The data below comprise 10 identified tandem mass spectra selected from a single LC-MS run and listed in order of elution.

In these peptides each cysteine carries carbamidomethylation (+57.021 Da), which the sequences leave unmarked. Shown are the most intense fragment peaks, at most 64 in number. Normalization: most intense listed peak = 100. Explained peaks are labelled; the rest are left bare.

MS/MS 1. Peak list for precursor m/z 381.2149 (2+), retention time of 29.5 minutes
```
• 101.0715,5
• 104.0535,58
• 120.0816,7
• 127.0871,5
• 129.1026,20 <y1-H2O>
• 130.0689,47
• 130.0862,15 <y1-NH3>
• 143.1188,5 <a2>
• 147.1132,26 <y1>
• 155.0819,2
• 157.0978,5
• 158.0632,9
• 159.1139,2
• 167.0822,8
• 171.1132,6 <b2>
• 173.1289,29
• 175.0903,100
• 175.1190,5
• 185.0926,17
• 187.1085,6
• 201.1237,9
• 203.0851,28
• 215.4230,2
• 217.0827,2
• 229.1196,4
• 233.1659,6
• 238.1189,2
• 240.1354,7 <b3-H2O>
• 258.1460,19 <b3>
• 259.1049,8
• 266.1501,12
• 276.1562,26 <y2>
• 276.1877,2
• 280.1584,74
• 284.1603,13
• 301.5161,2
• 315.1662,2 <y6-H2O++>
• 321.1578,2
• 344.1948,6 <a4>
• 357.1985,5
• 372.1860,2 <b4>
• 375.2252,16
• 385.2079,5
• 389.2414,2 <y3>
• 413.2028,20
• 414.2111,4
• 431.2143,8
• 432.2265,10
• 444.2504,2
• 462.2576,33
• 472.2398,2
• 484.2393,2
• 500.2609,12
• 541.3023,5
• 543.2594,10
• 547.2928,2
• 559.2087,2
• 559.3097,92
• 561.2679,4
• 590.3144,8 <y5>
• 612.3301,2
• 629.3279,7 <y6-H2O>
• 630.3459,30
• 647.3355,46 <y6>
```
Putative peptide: LGSNIEK via the M+1 peak
Match probability: 98%
Matched intensity: 21%

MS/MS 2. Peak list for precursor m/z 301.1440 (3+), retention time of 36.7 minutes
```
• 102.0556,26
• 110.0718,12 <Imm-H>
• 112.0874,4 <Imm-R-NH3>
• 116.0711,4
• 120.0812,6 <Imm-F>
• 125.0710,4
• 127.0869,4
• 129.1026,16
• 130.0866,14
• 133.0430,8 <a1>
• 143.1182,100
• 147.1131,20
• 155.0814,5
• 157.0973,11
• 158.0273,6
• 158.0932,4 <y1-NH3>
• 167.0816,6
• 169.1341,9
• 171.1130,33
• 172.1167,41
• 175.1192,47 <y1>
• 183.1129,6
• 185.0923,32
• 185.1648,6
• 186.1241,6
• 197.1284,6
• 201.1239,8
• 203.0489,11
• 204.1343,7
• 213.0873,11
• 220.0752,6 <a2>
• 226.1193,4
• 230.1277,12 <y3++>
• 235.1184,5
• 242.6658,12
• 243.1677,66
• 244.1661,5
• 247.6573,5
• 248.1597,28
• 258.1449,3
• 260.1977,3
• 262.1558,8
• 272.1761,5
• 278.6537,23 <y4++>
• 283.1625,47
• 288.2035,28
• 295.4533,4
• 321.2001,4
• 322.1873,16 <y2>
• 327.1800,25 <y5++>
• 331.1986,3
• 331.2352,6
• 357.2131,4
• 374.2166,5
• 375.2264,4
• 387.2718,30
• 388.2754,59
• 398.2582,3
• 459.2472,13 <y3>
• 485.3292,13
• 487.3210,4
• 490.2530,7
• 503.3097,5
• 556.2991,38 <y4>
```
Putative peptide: CSPPHFR via the M+1 peak
Match probability: 99%
Matched intensity: 22%
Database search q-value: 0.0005

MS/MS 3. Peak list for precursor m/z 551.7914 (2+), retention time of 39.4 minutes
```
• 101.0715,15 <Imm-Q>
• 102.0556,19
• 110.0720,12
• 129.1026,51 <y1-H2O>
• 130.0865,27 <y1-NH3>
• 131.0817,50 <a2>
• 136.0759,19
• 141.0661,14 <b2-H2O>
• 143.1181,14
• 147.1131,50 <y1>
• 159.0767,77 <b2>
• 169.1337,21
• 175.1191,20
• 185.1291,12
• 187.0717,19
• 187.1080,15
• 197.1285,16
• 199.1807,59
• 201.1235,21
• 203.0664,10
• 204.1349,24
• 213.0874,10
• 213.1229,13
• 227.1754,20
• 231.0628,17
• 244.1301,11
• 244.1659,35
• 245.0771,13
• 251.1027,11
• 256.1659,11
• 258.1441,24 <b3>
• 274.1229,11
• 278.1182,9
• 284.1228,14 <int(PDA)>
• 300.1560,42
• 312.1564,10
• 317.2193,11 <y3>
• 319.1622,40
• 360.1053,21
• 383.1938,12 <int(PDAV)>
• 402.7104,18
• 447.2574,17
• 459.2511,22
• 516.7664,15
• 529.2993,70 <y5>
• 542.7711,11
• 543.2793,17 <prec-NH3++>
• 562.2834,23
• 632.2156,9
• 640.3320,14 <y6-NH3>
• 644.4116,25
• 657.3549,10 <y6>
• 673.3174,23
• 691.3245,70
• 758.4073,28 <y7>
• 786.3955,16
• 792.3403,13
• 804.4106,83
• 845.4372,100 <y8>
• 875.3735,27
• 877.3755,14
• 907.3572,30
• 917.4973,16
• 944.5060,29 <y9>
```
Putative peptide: SAVSTQPDAVK
Match probability: 99%
Matched intensity: 38%
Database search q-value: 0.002

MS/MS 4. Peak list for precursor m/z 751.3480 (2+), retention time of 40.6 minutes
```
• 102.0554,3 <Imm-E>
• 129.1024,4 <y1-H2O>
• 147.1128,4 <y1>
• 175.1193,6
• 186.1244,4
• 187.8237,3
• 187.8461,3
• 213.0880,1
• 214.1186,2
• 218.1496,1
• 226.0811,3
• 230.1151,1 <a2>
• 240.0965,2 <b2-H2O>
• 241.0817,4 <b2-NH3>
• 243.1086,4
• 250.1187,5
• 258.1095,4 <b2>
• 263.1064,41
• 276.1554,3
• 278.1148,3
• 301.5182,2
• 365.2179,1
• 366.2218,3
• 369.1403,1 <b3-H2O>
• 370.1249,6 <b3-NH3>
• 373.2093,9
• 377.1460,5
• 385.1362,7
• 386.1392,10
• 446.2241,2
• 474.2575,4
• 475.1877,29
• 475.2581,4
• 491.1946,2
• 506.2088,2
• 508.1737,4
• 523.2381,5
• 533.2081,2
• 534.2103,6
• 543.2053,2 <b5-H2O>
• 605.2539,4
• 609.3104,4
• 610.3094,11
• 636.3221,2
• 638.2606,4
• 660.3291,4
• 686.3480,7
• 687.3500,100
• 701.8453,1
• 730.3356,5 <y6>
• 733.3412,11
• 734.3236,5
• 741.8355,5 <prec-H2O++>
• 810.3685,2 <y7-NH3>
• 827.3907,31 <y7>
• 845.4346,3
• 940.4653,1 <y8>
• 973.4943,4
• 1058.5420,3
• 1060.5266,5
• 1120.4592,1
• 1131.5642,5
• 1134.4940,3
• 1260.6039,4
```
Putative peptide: QEESSLPPENENK via the M+1 peak
Match probability: 90%
Matched intensity: 17%
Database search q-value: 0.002

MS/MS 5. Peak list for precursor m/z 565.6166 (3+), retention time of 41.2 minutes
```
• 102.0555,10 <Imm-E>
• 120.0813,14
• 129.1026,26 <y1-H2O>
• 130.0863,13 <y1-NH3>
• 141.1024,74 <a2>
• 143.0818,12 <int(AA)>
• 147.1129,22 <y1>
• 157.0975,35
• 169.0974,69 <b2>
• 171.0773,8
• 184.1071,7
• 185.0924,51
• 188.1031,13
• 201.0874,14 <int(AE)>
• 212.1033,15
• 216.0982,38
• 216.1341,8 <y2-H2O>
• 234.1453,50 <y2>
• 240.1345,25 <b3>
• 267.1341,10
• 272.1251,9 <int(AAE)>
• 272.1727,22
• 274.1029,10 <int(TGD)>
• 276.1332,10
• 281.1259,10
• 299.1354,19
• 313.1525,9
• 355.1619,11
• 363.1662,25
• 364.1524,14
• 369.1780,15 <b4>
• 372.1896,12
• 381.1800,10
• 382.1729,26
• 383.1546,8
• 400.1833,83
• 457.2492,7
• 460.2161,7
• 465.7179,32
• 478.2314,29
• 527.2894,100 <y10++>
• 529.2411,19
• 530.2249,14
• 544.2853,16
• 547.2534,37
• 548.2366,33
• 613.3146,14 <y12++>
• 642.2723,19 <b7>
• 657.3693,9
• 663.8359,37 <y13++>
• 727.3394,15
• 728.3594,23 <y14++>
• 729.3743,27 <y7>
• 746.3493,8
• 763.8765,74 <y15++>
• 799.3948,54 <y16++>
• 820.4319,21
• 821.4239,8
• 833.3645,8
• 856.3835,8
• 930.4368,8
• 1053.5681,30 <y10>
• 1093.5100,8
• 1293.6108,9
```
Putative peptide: PAAETGDPARPPTAESK
Match probability: 99%
Matched intensity: 50%
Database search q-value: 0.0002

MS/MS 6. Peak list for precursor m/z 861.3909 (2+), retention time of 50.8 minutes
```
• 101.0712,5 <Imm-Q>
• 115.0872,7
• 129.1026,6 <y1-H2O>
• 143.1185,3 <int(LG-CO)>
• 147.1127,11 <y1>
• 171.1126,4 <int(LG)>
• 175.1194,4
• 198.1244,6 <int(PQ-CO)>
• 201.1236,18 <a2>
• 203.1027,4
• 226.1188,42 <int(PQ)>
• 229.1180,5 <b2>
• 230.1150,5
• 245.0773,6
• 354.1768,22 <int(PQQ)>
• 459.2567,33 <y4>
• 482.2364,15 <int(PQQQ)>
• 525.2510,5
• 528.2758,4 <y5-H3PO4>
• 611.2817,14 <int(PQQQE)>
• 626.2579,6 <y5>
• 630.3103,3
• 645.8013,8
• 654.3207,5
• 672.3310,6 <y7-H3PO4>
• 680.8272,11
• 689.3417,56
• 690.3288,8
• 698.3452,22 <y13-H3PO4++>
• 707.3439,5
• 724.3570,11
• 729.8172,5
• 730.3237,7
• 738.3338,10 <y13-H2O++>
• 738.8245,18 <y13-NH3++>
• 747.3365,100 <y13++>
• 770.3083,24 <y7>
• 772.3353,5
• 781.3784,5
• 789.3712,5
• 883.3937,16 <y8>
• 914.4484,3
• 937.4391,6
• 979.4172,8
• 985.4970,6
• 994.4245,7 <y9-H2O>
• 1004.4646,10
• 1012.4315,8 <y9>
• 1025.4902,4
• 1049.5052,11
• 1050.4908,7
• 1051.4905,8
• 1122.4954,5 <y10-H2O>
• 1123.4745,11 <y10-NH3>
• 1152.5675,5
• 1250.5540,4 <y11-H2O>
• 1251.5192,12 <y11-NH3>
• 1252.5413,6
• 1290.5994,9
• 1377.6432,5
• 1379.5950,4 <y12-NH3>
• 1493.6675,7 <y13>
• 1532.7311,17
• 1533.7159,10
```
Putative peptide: EVPQQQELGSS[+79.9663]PSQK
Match probability: 98%
Matched intensity: 61%
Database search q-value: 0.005

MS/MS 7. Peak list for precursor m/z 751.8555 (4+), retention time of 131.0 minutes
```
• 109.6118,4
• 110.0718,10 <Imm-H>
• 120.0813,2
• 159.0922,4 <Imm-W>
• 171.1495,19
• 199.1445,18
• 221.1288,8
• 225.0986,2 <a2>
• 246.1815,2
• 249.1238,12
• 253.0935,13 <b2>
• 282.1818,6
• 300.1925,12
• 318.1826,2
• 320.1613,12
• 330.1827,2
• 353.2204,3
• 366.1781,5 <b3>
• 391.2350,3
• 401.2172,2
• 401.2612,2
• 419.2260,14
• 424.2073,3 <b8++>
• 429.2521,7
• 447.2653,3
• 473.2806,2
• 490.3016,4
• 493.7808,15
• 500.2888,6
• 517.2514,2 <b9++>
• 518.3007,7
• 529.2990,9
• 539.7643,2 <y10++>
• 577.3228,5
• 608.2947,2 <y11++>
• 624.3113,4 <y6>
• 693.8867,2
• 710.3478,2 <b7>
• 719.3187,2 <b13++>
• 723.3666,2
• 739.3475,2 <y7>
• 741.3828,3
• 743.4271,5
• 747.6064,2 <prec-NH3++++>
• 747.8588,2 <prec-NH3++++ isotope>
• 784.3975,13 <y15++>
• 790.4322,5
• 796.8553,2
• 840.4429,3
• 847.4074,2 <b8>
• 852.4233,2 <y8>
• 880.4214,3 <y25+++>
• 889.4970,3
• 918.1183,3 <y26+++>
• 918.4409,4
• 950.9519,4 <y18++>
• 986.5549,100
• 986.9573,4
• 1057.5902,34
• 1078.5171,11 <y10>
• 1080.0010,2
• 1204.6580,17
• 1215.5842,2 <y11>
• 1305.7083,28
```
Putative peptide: DHLTAATHWASMDPGVVHPELN[+0.9840]GAAYSR
Match probability: 90%
Matched intensity: 20%
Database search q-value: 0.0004

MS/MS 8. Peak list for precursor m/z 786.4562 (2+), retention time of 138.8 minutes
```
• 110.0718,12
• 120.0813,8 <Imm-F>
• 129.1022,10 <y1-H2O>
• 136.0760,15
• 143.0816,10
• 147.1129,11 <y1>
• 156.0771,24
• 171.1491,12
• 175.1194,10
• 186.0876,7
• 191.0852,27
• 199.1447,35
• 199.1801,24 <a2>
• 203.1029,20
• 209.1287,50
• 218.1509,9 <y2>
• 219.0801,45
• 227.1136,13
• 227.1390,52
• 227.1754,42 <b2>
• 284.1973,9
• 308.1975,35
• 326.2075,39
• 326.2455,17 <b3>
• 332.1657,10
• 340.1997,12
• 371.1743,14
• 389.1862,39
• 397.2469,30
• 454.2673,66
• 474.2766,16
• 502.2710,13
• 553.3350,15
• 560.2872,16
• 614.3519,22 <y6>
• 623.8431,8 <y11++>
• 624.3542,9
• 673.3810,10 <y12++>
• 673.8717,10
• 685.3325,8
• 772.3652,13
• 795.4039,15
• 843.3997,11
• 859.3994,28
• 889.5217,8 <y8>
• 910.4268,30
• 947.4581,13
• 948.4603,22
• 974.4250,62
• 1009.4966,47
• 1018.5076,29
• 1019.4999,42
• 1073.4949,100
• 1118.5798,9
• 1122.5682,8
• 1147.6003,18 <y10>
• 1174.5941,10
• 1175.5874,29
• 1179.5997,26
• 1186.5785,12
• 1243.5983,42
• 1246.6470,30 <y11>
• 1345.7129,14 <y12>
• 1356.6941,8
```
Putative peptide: ILVVEEFKPDALAK
Match probability: 99%
Matched intensity: 16%
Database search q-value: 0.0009

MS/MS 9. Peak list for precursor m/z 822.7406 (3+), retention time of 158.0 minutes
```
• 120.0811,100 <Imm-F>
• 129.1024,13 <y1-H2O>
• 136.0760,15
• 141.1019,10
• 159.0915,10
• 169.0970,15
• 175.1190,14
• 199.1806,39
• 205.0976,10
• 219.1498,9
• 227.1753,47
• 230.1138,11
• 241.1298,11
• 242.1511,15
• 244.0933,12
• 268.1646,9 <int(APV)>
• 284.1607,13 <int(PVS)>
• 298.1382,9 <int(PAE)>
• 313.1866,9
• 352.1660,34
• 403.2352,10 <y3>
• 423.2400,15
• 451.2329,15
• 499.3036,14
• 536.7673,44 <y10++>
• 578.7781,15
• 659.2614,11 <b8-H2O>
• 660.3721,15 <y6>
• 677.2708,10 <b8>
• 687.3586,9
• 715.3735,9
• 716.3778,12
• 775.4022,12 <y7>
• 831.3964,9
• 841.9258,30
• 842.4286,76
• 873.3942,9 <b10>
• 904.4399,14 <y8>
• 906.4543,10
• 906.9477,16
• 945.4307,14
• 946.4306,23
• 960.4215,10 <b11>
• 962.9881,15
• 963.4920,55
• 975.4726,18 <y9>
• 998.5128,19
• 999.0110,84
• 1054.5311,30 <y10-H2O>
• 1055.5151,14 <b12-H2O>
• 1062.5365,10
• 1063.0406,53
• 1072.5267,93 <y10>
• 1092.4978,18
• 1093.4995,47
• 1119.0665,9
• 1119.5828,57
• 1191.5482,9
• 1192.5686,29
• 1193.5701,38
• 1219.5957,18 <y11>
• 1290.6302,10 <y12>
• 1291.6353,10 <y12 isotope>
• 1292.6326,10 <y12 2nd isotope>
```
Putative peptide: GAGMGMTAPVSITAFPAEDGSLQQK via the M+2 peak
Match probability: 90%
Matched intensity: 33%
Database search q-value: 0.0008

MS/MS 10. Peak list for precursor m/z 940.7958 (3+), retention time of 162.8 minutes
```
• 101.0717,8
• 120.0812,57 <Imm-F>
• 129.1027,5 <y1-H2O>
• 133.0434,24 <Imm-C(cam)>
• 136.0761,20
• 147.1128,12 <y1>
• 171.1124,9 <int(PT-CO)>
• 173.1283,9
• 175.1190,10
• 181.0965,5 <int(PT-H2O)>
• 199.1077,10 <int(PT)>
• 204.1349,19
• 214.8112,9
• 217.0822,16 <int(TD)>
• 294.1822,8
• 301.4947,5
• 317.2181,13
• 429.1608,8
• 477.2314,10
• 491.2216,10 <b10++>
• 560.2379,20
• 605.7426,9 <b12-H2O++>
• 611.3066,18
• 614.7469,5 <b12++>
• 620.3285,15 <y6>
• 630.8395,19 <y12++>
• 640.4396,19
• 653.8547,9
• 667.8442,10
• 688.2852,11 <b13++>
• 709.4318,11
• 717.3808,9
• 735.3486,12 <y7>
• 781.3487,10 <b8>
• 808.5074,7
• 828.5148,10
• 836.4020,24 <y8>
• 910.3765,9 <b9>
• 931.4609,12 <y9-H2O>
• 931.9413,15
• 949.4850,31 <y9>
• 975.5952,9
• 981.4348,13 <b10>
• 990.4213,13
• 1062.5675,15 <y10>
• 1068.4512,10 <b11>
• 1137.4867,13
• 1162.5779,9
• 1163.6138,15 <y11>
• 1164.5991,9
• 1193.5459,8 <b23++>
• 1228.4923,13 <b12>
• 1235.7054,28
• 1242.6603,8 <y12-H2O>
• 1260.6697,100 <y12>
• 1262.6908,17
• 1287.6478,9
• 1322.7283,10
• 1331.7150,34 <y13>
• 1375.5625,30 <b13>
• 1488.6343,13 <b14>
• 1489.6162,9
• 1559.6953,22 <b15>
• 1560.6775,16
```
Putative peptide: IAHGGETDEASCFIAPTILTDVSAESK via the M+1 peak
Match probability: 90%
Matched intensity: 60%
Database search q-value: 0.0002

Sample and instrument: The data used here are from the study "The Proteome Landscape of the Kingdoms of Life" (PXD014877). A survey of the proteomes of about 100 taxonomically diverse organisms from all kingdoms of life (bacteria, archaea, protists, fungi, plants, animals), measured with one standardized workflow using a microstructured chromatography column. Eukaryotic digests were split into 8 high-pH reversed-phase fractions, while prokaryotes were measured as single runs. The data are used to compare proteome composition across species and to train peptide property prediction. Experimental condition: organism: Gallus gallus; fraction: high-pH fraction 7. Protease: trypsin. How were the spectra acquired? On Q Exactive, using HCD.